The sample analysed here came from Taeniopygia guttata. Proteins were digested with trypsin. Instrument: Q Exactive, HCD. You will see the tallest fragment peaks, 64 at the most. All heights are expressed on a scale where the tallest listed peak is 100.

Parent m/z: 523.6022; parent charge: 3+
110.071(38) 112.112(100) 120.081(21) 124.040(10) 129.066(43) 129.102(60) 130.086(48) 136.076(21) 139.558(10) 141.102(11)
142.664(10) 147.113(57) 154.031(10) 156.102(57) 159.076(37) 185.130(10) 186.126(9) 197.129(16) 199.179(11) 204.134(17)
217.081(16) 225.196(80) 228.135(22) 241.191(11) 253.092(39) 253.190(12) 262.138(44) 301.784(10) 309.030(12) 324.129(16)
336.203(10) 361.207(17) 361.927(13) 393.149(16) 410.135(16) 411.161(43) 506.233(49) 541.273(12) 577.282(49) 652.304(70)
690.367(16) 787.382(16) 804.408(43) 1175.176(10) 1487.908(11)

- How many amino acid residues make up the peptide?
  It has 14 residues.

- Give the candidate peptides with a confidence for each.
  DHASIQINISEVDK
Assignment confidence: very high

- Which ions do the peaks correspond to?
  y1 at 147.113; y2 at 262.138; y3 at 361.207; y5 at 577.282; y6 at 690.367; y7 at 804.408; b2 at 253.092; b3 at 324.129; b4 at 411.161; b6 at 652.304; y1-H2O at 129.102; y1-NH3 at 130.086; y7-NH3 at 787.382; b4-H2O at 393.149; b5-H2O at 506.233; int AS at 159.076; int SE at 217.081; int IN at 228.135; Imm-H at 110.071

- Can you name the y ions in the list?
  y1, y2, y3, y5, y6 and y7.

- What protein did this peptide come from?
  Small ribosomal subunit protein eS21 (RPS21, A0A674HS08), residues 67 to 80; the same sequence is also encoded elsewhere (other genes: 3).